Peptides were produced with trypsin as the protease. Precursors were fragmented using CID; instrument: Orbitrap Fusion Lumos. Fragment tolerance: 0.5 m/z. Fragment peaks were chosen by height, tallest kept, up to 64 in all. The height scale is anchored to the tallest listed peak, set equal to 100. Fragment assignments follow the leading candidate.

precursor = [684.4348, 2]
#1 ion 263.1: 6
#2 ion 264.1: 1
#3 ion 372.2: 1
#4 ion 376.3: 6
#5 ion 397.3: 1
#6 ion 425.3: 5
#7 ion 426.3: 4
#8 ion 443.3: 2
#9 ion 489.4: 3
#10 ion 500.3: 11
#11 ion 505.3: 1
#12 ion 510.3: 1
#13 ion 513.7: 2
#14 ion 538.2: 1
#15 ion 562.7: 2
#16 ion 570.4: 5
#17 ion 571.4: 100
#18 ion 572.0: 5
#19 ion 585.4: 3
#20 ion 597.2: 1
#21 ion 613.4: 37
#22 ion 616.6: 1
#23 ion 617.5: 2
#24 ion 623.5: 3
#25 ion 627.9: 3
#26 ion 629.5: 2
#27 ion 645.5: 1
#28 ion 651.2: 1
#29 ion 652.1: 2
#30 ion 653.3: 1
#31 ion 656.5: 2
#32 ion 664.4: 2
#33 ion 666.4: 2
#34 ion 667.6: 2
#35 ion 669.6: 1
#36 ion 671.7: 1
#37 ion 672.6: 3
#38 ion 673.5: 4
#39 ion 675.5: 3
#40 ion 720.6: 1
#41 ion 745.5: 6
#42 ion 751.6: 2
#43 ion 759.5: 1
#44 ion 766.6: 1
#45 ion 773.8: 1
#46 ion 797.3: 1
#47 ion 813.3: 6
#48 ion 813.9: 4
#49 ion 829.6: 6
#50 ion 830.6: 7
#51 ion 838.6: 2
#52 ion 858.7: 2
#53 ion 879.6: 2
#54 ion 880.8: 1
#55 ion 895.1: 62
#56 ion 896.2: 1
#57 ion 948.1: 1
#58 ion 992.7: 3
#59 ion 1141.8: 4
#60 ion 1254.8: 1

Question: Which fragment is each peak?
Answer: y1 +K(tmt) = 376.3 | y2 +L = 489.4 | y3 +Q = 617.5 | y4 +Q = 745.5 | y5 +I = 858.7 | y7 +PW = 1141.8 | y7++ = 571.4 | y8++ +I = 627.9 | b5 = 623.5 | b8 +QQL = 992.7 | precursor-H2O++ = 675.5

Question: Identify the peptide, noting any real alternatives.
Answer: IIPWIQQLK(tmt)
Est. probability: 0.99
Not ruled out: -